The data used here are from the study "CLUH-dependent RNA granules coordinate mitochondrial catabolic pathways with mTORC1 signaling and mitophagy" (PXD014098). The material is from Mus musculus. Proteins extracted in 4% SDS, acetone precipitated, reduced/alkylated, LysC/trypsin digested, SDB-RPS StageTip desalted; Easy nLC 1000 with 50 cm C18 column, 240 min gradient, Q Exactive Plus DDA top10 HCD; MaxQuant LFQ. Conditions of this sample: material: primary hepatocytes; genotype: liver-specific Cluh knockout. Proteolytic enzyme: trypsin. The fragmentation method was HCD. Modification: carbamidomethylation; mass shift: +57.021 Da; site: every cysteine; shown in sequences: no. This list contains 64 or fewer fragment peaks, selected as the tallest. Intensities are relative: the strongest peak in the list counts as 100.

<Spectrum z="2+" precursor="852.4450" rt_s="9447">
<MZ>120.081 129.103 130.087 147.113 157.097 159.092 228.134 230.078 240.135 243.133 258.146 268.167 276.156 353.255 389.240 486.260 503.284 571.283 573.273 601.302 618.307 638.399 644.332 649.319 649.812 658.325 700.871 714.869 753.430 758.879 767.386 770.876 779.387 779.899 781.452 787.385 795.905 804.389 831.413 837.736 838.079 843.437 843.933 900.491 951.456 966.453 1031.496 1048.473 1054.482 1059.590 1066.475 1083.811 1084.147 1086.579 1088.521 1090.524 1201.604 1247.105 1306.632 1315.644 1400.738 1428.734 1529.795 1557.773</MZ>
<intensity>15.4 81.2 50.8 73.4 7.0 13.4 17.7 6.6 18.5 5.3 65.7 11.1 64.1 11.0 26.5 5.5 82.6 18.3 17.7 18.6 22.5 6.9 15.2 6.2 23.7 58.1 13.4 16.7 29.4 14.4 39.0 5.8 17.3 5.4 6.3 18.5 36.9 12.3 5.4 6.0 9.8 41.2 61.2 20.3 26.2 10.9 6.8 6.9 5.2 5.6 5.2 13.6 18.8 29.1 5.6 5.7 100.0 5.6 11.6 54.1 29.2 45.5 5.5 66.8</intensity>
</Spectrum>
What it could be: {"LGPLTRDFWDNLEK": 0.99}
Formula: C78H118N20O23 | Theoretical neutral mass: 1702.8679 Da | Mass error: +4.4 ppm | Matched intensity: 85% | Backbone bonds with an ion: 11 of 13 | Protein: Apolipoprotein A-I (Apoa1, Q00623) | Protein positions: 87-100 | Organism: Mus musculus | Order not fixed by the main ion series: L4-R6
Peak assignments: y1+ 147.113; y2+ 276.156; y3+ 389.240; y4+ 503.284; y5+ 618.307; y6+ 804.389; y7+ 951.456; y8+ 1066.475; y12++ 767.386; y13++ 795.905; b3+ 268.167; b6+ 638.399; b7+ 753.430; b8+ 900.491; b9+ 1086.579; b10+ 1201.604; b10++ 601.302; b11+ 1315.644; b11++ 658.325; b12+ 1428.734; b12++ 714.869; b13+ 1557.773; b13++ 779.387; y1-H2O+ 129.103; y1-NH3+ 130.087; y2-H2O+ 258.146; y4-NH3+ 486.260; y8-H2O+ 1048.473; y12-NH3++ 758.879; y13-NH3++ 787.385; b11-H2O++ 649.319; b11-NH3++ 649.812; b13-NH3++ 770.876; a12+ 1400.738; precursor-H2O++ 843.437; precursor-NH3++ 843.933; internal NL 228.134; internal DN 230.078; internal LE 243.133; immonium F 120.081; immonium W 159.092